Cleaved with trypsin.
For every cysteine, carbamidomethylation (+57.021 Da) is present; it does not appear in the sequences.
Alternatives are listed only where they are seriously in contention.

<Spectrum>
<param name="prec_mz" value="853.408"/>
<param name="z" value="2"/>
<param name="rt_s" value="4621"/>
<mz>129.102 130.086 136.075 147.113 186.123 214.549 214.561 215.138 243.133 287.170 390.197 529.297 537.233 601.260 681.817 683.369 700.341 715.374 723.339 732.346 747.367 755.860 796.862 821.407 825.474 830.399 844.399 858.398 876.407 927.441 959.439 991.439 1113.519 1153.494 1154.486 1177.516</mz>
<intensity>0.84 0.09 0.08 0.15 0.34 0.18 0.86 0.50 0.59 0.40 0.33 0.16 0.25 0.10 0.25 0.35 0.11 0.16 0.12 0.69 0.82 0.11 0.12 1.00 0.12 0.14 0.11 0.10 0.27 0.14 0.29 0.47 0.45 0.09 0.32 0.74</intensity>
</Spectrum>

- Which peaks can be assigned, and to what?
  147.113 -> y1 +K; 390.197 -> y3 +NE; 537.233 -> y4 +M[Oxidation]; 747.367 -> y6 +PL; 876.407 -> y7 +E; 991.439 -> y8 +D; 1177.516 -> y9 +W; 681.817 -> y11^2 +GK; 732.346 -> y12^2 +T; 796.862 -> y13^2 +E; 243.133 -> b2 +IE; 529.297 -> b5 +TGK; 715.374 -> b6 +W; 830.399 -> b7 +D; 959.439 -> b8 +E; 129.102 -> y1-H2O; 130.086 -> y1-NH3; 683.369 -> y6-CH4SO; 858.398 -> y7-H2O; 927.441 -> y8-CH4SO; 1113.519 -> y9-CH4SO; 700.341 -> y12-CH4SO^2; 723.339 -> y12-H2O^2; 215.138 -> a2; 821.407 -> precursor-CH4SO^2; 844.399 -> precursor-H2O^2; 186.123 -> internal-GK; 287.170 -> internal-TGK; 601.260 -> internal-PLM[Oxidation]NE

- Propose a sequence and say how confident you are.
  IETGKWDEPLM[Oxidation]NEK [very strong, 99%]

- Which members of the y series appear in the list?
  y1, y3, y4, y6, y7, y8, y9, y11, y12 and y13.

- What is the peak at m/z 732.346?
  You are looking at y12^2 at m/z 732.346, which corresponds to the last 12 residues (TGKWDEPLMNEK), charge 2+.

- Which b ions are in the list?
  b2, b5, b6, b7 and b8.

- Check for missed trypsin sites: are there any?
  Number missed: 1, directly after K5.